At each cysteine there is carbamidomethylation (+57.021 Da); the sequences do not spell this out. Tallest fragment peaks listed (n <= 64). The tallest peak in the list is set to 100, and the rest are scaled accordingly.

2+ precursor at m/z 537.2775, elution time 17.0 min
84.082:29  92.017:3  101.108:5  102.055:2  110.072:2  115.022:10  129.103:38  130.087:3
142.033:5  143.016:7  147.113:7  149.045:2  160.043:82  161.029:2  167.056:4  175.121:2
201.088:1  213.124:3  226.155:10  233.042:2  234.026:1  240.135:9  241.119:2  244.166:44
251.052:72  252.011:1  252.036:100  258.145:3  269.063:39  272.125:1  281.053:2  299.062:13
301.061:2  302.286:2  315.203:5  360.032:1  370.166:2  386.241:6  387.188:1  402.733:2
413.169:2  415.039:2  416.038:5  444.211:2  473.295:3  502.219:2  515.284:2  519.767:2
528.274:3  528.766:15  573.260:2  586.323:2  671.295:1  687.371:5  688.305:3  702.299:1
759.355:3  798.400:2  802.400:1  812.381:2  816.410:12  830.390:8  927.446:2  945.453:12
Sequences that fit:
#1 KEETAEAAPK (firm, 99%)
Modified residues: none; Formula: C45H76N12O18; Theoretical neutral mass: 1072.5401 Da; Precursor error: +0.4 ppm; Intensity explained: 38%; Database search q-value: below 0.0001; Source protein: Uncharacterized protein (Esi_0228_0036, D7FS75); Location: 197-206; Species: Ectocarpus siliculosus; Precursor neutral mass: 1072.540 Da
Interpreted peaks:
147.113,y1
244.166,y2
315.203,y3
386.241,y4
515.284,y5
586.323,y6
687.371,y7
816.410,y8
945.453,y9
258.145,b2
387.188,b3
759.355,b7
830.390,b8
927.446,b9
129.103,y1-H2O
130.087,y1-NH3
226.155,y2-H2O
798.400,y8-H2O
240.135,b2-H2O
241.119,b2-NH3
370.166,b3-NH3
671.295,b6-NH3
812.381,b8-H2O
101.108,a1
802.400,a8
528.274,prec-H2O++
528.766,prec-NH3++
272.125,int AEA
84.082,immonium K-NH3
102.055,immonium E

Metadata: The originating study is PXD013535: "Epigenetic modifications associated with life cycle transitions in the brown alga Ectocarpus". The sample is from Ectocarpus siliculosus. Digest: trypsin. Which instrument and fragmentation? Q Exactive HF-X and HCD.